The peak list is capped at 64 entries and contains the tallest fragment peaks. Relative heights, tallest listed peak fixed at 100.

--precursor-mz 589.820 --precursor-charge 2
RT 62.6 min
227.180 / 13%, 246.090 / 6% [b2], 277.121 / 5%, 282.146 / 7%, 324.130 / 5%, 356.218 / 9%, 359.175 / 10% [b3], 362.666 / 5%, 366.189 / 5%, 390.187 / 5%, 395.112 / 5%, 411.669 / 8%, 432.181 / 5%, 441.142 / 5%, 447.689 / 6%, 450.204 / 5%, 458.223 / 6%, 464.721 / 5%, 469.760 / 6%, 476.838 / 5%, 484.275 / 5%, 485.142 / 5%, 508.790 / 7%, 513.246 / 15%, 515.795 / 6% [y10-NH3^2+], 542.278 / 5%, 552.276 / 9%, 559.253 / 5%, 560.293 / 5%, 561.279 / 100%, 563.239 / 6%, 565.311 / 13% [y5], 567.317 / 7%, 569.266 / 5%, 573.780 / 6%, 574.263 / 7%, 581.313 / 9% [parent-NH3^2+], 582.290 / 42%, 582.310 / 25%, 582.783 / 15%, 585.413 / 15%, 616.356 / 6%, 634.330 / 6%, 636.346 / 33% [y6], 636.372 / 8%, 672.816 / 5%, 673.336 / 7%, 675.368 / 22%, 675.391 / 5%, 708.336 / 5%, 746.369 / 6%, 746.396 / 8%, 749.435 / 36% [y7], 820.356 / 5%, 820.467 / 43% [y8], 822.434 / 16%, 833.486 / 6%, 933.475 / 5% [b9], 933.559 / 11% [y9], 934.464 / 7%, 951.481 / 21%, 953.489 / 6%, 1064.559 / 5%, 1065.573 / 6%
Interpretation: MNIALAFTAAR, 99%
Modified residues: none | Calculated monoisotopic mass: 1177.6278 Da | Matched intensity: 24% | Bond coverage: 6 of 10
Apparently also in the isolation window: LLEFLTEQGK, 2+, precursor 589.33. Ions: 356.218 (b3), 675.368 (y6), 822.434 (y7), 951.481 (y8), 1064.559 (y9)

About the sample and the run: Organism(s): Adineta vaga. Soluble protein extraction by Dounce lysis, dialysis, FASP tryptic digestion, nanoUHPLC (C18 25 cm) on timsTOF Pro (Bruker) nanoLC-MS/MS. Recorded for this sample: material: whole animal soluble protein extract. Protease used: trypsin. These spectra were measured on timsTOF Pro.